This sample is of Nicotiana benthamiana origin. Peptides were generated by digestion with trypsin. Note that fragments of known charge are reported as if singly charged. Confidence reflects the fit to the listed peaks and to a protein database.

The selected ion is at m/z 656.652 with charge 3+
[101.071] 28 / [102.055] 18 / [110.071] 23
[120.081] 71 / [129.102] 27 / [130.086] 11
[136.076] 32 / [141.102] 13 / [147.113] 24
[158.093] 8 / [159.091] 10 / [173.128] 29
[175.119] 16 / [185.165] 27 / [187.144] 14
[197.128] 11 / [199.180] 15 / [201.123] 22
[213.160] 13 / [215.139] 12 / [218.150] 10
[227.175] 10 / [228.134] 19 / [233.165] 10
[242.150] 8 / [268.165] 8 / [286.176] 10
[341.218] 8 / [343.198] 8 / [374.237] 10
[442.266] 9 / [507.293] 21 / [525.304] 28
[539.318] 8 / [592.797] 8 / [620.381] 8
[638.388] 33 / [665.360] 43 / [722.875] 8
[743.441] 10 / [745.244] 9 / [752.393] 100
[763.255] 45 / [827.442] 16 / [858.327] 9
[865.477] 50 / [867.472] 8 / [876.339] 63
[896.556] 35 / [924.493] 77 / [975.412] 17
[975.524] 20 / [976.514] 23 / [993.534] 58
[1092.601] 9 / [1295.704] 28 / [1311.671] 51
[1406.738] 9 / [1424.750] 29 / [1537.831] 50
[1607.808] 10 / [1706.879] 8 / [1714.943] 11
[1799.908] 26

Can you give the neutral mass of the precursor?
1966.934 Da, the result of (m/z minus 1.00728) times 3.

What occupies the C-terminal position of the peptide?
That is lysine (K).

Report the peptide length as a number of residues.
Number of residues: 19.

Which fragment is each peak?
imm(Q) at 101.07; imm(E) at 102.06; imm(F) at 120.08; y1-H2O at 129.10; y1-NH3 at 130.09; y1 at 147.11; int(LV-CO) at 185.17; y2-NH3 at 201.12; int(LV) at 213.16; y2 at 218.15; int(VQ) at 228.13; int(QI) at 242.15; int(LVQ) at 341.22; y4 at 374.24; y7 at 665.36; b7-H2O at 745.24; y8 at 752.39; b7 at 763.26; b8-H2O at 858.33; y9 at 865.48; b8 at 876.34; b9 at 975.41; y10-H2O at 975.52; y10-NH3 at 976.51; y10 at 993.53; y11 at 1092.60

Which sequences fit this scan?
C[Carbamidomethyl]ASADEELVQISGSFGVAK, confident

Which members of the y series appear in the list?
y1, y2, y4, y7, y8, y9, y10 and y11.